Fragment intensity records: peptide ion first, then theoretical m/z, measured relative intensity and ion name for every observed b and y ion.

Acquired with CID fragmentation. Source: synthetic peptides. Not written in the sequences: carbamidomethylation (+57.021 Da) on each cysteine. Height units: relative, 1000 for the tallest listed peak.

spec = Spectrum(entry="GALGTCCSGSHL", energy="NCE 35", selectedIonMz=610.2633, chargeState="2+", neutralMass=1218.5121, ions=[(242.150, 70, "b3"), (269.161, 55, "y2"), (299.171, 29, "b4"), (356.193, 42, "y3"), (400.219, 70, "b5"), (410.657, 34, "y7 2+"), (413.214, 123, "y4"), (461.181, 29, "y8 2+"), (489.692, 147, "y9 2+"), (500.246, 220, "y5"), (544.716, 252, "b11 2+"), (546.234, 1000, "y10 2+"), (560.250, 93, "b6"), (581.753, 73, "y11 2+"), (660.277, 317, "y6"), (720.280, 53, "b7"), (807.312, 49, "b8"), (820.308, 414, "y7"), (864.334, 29, "b9"), (921.355, 226, "y8"), (951.366, 19, "b10"), (978.377, 688, "y9"), (1088.425, 12, "b11"), (1091.461, 40, "y10")])

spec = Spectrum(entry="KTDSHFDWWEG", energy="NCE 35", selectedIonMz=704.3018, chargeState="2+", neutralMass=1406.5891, ions=[(205.082, 5, "y2"), (230.150, 2, "b2"), (285.138, 3, "b5 2+"), (345.177, 34, "b3"), (391.161, 55, "y3"), (432.209, 5, "b4"), (509.225, 2, "b8 2+"), (532.217, 3, "y8 2+"), (569.268, 100, "b5"), (577.241, 47, "y4"), (602.265, 526, "b9 2+"), (640.254, 11, "y10 2+"), (666.786, 1000, "b10 2+"), (692.267, 15, "y5"), (716.336, 84, "b6"), (831.363, 192, "b7"), (839.336, 36, "y6"), (976.395, 28, "y7"), (1017.442, 243, "b8"), (1063.427, 45, "y8"), (1178.454, 14, "y9"), (1203.522, 210, "b9"), (1279.501, 48, "y10")])

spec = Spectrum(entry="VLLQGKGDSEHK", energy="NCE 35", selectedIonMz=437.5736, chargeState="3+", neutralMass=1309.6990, ions=[(147.113, 4, "y1"), (207.111, 1, "y3 2+"), (213.160, 104, "b2"), (250.627, 11, "y4 2+"), (284.172, 11, "y2"), (308.140, 1, "y5 2+"), (320.213, 2, "b6 2+"), (326.244, 11, "b3"), (336.651, 2, "y6 2+"), (348.724, 1, "b7 2+"), (400.698, 2, "y7 2+"), (406.237, 5, "b8 2+"), (413.214, 2, "y3"), (429.209, 37, "y8 2+"), (454.302, 5, "b4"), (493.239, 49, "y9 2+"), (500.246, 9, "y4"), (511.324, 1, "b5"), (514.275, 5, "b10 2+"), (549.781, 1000, "y10 2+"), (582.804, 9, "b11 2+"), (606.323, 166, "y11 2+"), (615.273, 1, "y5"), (639.419, 1, "b6"), (672.295, 5, "y6"), (696.440, 1, "b7"), (811.467, 4, "b8"), (857.411, 4, "y8"), (898.499, 1, "b9")])

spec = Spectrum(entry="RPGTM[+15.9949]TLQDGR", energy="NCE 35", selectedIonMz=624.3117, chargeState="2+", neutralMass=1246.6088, ions=[(232.140, 720, "y2"), (254.161, 84, "b2"), (311.183, 5, "b3"), (347.167, 12, "y3"), (387.202, 3, "b7 2+"), (412.230, 3, "b4"), (418.700, 2, "y7 2+"), (451.232, 13, "b8 2+"), (469.224, 3, "y8 2+"), (475.226, 7, "y4"), (537.256, 10, "b10 2+"), (546.261, 24, "y10 2+"), (559.266, 30, "b5"), (588.310, 10, "y5"), (660.313, 9, "b6"), (689.358, 13, "y6"), (773.397, 35, "b7"), (836.393, 3, "y7"), (901.456, 39, "b8"), (937.441, 3, "y8"), (994.462, 125, "y9"), (1016.483, 1000, "b9"), (1073.504, 43, "b10"), (1091.515, 66, "y10")])

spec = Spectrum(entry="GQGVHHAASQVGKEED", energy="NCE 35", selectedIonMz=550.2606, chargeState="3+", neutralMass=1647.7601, ions=[(186.087, 70, "b2"), (243.109, 20, "b3"), (263.087, 10, "y2"), (289.127, 10, "y5 2+"), (308.651, 3, "b6 2+"), (338.661, 35, "y6 2+"), (342.177, 25, "b4"), (344.170, 42, "b7 2+"), (379.688, 331, "b8 2+"), (392.130, 17, "y3"), (402.690, 15, "y7 2+"), (423.204, 153, "b9 2+"), (446.206, 47, "y8 2+"), (479.236, 170, "b5"), (487.234, 518, "b10 2+"), (517.243, 95, "y10 2+"), (520.225, 173, "y4"), (536.768, 850, "b11 2+"), (565.279, 50, "b12 2+"), (577.246, 871, "y5"), (585.773, 40, "y11 2+"), (616.295, 41, "b6"), (629.326, 83, "b13 2+"), (654.302, 215, "y12 2+"), (676.315, 434, "y6"), (687.332, 39, "b7"), (693.847, 151, "b14 2+"), (703.837, 67, "y13 2+"), (732.347, 1000, "y14 2+"), (758.369, 566, "b15 2+"), (758.369, 566, "b8"), (804.373, 46, "y7"), (845.401, 65, "b9"), (891.405, 105, "y8"), (962.443, 27, "y9"), (973.460, 25, "b10"), (1033.480, 13, "y10"), (1072.528, 3, "b11"), (1129.550, 2, "b12"), (1170.539, 4, "y11")])